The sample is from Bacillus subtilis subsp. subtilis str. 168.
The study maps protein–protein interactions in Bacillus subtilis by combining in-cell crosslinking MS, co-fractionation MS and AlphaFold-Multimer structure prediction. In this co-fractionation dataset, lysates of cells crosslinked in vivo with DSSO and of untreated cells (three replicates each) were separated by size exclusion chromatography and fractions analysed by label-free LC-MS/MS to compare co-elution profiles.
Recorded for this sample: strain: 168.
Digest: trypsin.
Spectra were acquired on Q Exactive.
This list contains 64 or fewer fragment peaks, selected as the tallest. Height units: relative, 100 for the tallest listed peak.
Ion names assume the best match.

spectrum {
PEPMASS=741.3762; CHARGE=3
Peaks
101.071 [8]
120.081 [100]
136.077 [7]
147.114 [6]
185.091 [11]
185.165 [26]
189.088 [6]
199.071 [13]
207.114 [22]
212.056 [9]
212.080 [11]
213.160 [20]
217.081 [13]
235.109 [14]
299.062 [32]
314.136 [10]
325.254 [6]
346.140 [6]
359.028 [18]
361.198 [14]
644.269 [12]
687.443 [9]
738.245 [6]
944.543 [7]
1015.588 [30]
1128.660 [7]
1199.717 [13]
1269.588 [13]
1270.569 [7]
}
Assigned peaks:
120.08,Imm-F
1015.59,y_9
207.11,int(SF-CO)
235.11,int(SF)
1199.72,y_11
199.07,b_2-H2O
217.08,b_2
644.27,int(PSEMQA)
185.09,int(SP)
314.14,int(PSE)
687.44,y_6
101.07,Imm-Q
1128.66,y_10
944.54,y_8
189.09,a_2
147.11,y_1
346.14,b_3-H2O
Top candidate: ESFSPSEMQAIAQELASLRK (0.90)
Modified residues: none; Elemental formula: C95H156N26O33S; Mass error: +0.8 ppm; Explained intensity: 63%; Backbone bonds with an ion: 7 of 19; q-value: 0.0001; Source protein: UPF0435 protein YfkK (yfkK, O35019); Position in protein: 52-71; Taxon: Bacillus subtilis; Observed mass: 2221.107 Da; Order not shown by the fragments: E1-S2, F3-Q9, Q13-E14, L15-R19